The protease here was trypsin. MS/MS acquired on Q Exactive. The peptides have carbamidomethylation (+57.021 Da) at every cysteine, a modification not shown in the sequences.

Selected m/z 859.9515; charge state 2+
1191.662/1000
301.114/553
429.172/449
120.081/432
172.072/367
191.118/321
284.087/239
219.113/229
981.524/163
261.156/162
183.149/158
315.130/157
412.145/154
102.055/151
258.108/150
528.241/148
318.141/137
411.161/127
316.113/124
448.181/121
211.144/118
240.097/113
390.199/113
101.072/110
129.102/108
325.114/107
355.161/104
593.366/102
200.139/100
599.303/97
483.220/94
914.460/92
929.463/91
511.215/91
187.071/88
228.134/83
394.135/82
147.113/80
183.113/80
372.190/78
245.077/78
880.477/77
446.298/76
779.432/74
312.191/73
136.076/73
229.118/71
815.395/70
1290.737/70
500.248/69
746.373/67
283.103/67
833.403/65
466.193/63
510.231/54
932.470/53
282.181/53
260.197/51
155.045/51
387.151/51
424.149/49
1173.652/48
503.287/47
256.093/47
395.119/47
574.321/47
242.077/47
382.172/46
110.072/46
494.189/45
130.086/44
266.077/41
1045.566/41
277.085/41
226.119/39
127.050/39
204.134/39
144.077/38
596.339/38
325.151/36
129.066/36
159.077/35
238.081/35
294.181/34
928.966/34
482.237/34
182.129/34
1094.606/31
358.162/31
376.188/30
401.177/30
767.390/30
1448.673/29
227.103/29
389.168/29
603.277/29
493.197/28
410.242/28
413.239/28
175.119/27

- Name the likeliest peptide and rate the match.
  NGEQVPITTGEFSVLK (prob. 99%)

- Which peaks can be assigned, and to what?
  y11: 1191.662
b3: 301.114
b4: 429.172
immonium F: 120.081
b2: 172.072
b3-17: 284.087
y9: 981.524
internal PI-28: 183.149
internal GEQ: 315.130
b4-17: 412.145
immonium E: 102.055
internal EQ: 258.108
b5: 528.241
b4-18: 411.161
internal PI: 211.144
internal EQ-18: 240.097
immonium Q: 101.072
y1-18: 129.102
y5: 593.366
internal QV-28: 200.139
internal PITTGE: 599.303
b5-17: 511.215
internal GE: 187.071
internal QV: 228.134
y1: 147.113
y8: 880.477
y4: 446.298
y7: 779.432
internal PIT: 312.191
y12: 1290.737
a5: 500.248
b3-18: 283.103
b5-18: 510.231
y2: 260.197
b2-17: 155.045
y11-18: 1173.652
y1-17: 130.086
a2: 144.077
y11(2+): 596.339
internal TG: 159.077
internal PIT-18: 294.181
y10: 1094.606
a4: 401.177
internal TTGE: 389.168
internal PITT: 413.239
Apparently also in the isolation window: AFLDEAAPLAQGSHADATAYAIEGGK, 3+, precursor 858.75. Ions: y2 204.134, b2 219.113, y3 261.156, y4 390.199, y6 574.321, b8 815.395